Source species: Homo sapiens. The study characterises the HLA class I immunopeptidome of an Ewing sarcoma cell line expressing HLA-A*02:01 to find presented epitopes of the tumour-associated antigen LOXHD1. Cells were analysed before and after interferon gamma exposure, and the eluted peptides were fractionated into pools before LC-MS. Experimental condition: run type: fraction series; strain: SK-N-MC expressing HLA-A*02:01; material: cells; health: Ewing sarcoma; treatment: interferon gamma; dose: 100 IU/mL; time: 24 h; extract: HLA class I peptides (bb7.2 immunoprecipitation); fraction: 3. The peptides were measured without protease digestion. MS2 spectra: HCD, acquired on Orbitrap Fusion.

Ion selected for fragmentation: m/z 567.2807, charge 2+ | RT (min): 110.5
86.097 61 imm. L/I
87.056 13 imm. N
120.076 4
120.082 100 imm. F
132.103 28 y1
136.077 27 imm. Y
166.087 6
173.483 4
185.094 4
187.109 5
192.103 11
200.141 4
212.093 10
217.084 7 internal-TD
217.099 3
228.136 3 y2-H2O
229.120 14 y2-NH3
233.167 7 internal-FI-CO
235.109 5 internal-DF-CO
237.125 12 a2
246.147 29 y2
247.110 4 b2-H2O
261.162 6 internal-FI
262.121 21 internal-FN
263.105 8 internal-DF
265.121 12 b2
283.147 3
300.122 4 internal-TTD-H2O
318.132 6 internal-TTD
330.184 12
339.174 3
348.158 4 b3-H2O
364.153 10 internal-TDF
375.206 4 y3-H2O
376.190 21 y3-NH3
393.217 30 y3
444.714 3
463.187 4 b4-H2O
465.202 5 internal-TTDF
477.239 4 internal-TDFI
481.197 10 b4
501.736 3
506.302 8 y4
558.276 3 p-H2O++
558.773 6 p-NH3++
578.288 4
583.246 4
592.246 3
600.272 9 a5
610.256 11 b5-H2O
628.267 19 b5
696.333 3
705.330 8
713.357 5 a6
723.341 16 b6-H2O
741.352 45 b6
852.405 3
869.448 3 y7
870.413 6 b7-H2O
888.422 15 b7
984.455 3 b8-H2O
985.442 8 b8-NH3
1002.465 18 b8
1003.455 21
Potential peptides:
* YTTDFIFNL (confidence 0.99)
Modified residues: none | Calculated monoisotopic mass: 1132.5441 Da | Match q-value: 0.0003 | Protein: ATP-dependent 6-phosphofructokinase, muscle type (PFKM, P08237) | Order not shown by the fragments: Y1-T2, T3-D4